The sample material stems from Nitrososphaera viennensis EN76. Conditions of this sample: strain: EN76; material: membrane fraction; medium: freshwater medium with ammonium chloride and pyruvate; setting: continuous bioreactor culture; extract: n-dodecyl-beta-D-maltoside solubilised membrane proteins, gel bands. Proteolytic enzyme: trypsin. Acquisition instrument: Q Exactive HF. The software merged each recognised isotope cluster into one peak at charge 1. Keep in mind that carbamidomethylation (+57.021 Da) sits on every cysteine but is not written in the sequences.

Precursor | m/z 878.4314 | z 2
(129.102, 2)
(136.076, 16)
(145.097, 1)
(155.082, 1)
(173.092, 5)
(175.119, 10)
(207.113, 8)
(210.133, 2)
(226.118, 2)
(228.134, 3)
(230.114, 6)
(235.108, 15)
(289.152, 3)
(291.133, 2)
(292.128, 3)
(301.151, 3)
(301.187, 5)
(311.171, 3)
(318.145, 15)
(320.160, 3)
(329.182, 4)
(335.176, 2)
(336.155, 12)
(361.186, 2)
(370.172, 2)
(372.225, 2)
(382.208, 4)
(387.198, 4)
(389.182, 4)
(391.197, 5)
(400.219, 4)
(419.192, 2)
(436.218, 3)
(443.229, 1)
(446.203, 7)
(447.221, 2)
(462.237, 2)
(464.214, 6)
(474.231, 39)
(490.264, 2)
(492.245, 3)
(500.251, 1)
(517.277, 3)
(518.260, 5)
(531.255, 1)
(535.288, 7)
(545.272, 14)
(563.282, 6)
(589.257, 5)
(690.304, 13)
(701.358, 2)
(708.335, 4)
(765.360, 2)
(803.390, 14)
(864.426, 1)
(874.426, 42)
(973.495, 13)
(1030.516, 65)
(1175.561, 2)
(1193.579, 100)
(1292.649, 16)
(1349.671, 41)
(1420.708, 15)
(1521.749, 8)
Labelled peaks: 175.119 y1, 387.198 y3, 474.231 y4, 589.257 y5, 690.304 y6, 803.390 y7, 874.426 y8, 973.495 y9, 1030.516 y10, 1193.579 y11, 1292.649 y12, 1349.671 y13, 1420.708 y14, 1521.749 y15, 235.108 b2, 336.155 b3, 464.214 b5, 563.282 b6, 370.172 y3-NH3, 1175.561 y11-H2O, 318.145 b3-H2O, 389.182 b4-H2O, 446.203 b5-H2O, 545.272 b6-H2O, 708.335 b7-H2O, 765.360 b8-H2O, 864.426 b9-H2O, 207.113 a2, 436.218 a5, 535.288 a6, 145.097 internal AT-CO, 155.082 internal AT-H2O, 173.092 internal AT, 228.134 internal AGV, 230.114 internal TAG, 301.151 internal ATAG, 320.160 internal GVY, 329.182 internal TAGV, 391.197 internal AGVY, 136.076 imm Y
Proposed sequence: YATAGVYGVALTDSPDR
How sure: very high
Mods: none
Elemental formula: C77H118N20O27
Precursor error: +0.4 ppm
Intensity explained: 90%
Bond coverage: 14 of 16
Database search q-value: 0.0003
Source protein: Uncharacterized protein (NVIE_024930, A0A060HNN1)
Position in protein: 160-176
Protein's organism: Nitrososphaera viennensis
Precursor neutral mass: 1754.848 Da